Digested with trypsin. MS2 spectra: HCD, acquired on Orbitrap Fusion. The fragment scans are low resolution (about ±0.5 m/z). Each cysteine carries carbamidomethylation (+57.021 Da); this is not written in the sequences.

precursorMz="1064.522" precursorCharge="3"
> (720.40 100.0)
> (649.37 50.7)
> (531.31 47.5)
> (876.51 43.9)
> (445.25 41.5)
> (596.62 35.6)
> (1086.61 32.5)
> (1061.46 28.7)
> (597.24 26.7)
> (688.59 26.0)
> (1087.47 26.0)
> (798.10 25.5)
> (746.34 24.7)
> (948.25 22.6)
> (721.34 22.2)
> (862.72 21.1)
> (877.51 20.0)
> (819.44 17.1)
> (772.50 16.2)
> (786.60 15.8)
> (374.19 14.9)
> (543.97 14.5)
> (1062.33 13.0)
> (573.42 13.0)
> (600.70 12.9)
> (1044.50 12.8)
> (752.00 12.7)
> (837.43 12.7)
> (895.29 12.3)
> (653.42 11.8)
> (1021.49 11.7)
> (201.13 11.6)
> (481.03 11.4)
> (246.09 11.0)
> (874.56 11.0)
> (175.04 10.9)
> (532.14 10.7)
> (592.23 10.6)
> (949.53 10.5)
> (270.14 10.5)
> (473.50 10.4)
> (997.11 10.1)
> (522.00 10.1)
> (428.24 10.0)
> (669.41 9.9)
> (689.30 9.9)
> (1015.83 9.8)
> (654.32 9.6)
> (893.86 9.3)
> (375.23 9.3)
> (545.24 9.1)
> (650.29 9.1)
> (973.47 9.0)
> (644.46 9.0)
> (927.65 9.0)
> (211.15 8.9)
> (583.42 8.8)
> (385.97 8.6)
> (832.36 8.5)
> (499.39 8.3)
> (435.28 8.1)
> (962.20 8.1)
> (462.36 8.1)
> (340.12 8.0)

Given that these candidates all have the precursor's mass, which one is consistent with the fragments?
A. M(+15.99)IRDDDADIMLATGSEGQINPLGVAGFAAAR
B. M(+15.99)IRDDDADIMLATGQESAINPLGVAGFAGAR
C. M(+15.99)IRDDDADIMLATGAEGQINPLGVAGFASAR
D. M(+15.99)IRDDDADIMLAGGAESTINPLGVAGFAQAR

The answer is D. Looking at matched b and y ions, we get 12 for A, 13 for B, 10 for C and 19 for D.

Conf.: fairly high, 95%
Peak labels: y1 175.04, y2 246.09, y3 374.19, y4 445.25, y5 592.23, y6 649.37, y7 720.40, y8 819.44, y9 876.51, y11 1086.61, y11++ 543.97, b9 1061.46, b9++ 531.31, b10++ 596.62, b11++ 653.42, y4-NH3 428.24, b15-H2O++ 772.50, b20-H2O++ or b9-NH3 1044.50, y6 13C 650.29, y7 13C 721.34, y9 13C 877.51, b9 13C 1062.33, y11 13C 1087.47